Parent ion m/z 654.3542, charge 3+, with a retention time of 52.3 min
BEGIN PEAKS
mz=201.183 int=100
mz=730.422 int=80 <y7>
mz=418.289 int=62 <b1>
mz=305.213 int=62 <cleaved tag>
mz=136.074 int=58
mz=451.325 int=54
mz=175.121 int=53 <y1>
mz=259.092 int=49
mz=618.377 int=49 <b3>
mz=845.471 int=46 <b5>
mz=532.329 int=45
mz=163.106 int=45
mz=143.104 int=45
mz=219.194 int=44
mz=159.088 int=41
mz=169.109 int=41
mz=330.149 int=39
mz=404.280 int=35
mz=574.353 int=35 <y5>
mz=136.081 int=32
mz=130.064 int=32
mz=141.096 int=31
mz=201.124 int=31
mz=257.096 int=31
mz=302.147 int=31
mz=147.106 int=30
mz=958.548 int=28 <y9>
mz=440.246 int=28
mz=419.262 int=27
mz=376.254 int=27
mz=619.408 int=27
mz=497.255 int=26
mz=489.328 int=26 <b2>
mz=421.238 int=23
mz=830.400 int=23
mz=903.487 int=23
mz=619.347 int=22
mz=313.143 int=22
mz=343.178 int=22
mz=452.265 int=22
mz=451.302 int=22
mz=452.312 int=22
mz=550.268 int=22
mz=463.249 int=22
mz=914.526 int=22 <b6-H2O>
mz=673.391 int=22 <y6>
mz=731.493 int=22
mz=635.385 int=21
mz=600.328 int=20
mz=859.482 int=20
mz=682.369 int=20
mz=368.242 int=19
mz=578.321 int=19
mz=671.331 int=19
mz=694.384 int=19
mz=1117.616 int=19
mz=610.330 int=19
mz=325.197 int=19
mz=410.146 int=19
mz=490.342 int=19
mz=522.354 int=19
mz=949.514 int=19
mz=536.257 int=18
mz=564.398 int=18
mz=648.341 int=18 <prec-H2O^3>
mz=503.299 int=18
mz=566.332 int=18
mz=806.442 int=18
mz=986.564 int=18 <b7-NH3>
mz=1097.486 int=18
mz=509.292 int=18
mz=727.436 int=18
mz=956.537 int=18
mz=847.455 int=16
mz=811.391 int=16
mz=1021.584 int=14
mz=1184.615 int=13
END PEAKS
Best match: (itraq8)-IAELNSAIDGVSAQLR
Estimated confidence: 0.99
Other candidates: -
PTMs: an iTRAQ 8-plex tag on the N-terminus
Matched intensity: 23%
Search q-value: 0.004
Species: Arachis hypogaea
Measured neutral mass: 1960.041 Da

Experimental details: Sample organism: Arachis hypogaea. Sample conditions: run type: fraction series; material: shell; extract: high-pH reversed-phase peptide fraction; itraq channels: mixed treatment conditions. The proteins had been digested by trypsin. Instrument of acquisition: TripleTOF 5600.